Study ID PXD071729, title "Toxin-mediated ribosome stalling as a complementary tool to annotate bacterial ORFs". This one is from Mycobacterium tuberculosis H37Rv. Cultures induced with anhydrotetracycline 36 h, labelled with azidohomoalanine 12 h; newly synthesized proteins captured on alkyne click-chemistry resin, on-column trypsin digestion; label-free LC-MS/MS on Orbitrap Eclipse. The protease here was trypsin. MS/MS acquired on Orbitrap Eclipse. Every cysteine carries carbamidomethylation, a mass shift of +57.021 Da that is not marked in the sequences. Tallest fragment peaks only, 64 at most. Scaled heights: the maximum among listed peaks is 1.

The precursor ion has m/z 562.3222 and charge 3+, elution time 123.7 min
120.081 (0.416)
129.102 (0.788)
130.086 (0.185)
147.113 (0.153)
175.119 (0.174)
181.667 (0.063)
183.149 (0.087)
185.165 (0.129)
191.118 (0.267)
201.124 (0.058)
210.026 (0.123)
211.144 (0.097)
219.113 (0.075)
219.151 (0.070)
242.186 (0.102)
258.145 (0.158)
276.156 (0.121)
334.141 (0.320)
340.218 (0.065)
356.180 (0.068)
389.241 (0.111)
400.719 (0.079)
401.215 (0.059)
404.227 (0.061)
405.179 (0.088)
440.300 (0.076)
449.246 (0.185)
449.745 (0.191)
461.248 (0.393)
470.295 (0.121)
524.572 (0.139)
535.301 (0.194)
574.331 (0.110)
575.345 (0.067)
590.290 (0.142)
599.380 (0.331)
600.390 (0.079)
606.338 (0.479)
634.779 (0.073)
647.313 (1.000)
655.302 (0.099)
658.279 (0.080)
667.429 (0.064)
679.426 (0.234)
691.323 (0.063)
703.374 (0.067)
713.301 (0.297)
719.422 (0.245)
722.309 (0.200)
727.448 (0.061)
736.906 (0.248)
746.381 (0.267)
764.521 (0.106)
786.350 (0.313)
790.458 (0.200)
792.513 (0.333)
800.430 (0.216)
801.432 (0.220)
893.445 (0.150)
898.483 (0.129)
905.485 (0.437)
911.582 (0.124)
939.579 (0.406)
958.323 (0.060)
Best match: VIGRPGVIFVGEGSAAR - 99%
PTMs: none
Formula: C75H125N23O21
Monoisotopic mass: 1683.9420 Da
Mass error: +1.6 ppm
Matched intensity: 37%
Backbone bonds with an ion: 9 of 16
Source protein: Uncharacterized protein Rv2219 (Rv2219, P9WLI1)
Protein's organism: Mycobacterium tuberculosis
Neutral mass: 1683.945 Da
Assigned peaks:
- 175.12: y1
- 404.23: y4
- 461.25: y5
- 590.29: y6
- 647.31: y7
- 746.38: y8
- 893.45: y9
- 736.91: y15²⁺
- 679.43: b7
- 340.22: b7²⁺
- 792.51: b8
- 939.58: b9
- 470.30: b9²⁺
- 185.17: a2
- 242.19: a3
- 764.52: a8
- 911.58: a9
- 120.08: immonium F
Likely also present: M(+15.99)LWHAMPPELNTAR (3+, m/z 561.61): y5 574.33, b5 655.30, y6 703.37, b6 786.35, y7 800.43